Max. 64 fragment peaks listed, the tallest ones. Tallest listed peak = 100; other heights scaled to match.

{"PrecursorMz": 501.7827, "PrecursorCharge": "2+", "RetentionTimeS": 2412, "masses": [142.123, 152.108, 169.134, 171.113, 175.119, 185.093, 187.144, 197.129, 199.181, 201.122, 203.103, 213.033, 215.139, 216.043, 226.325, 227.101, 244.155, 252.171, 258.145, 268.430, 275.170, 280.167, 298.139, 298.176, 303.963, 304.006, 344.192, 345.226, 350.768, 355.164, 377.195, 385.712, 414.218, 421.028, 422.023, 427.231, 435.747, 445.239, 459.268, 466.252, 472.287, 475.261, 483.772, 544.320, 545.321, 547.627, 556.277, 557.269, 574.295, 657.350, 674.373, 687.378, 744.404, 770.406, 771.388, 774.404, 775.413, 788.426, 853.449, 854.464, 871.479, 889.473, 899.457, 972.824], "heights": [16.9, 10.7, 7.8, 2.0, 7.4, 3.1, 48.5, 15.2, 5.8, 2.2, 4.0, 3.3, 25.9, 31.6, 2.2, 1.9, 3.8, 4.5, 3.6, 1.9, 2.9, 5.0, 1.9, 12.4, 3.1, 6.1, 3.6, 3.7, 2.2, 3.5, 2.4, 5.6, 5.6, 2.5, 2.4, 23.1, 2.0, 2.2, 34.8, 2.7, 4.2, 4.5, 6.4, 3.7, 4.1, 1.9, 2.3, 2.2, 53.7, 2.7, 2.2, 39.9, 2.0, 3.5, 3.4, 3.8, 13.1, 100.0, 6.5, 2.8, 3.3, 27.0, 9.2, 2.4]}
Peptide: LTTLDNGLR
Estimated probability: 0.99
Monoisotopic mass: 1001.5506 Da | Error: +0.3 ppm | Matched intensity: 62% | Backbone bonds with an ion: 7 of 8 | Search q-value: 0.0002 | Precursor neutral mass: 1001.551 Da | Order not shown by the fragments: G7-L8
Fragment annotation:
y1	175.119
y3	345.226
y4	459.268
y5	574.295
y6	687.378
y6²⁺	344.192
y7	788.426
y8	889.473
y8²⁺	445.239
b2	215.139
y5-NH3	557.269
y7-H2O²⁺	385.712
b2-H2O	197.129
b3-H2O	298.176
a2	187.144
int GL	171.113
int TT-H2O	185.093
int TT	203.103

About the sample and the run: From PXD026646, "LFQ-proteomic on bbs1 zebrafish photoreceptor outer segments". Sample source (organism): Danio rerio. Sample conditions: material: photoreceptor outer segments (retina); genotype: bbs1 knockout; time: adult, 5 months; extract: sucrose gradient enriched outer segments. Proteolytic enzyme: trypsin. The instrument was Q Exactive HF, and the fragmentation method was HCD.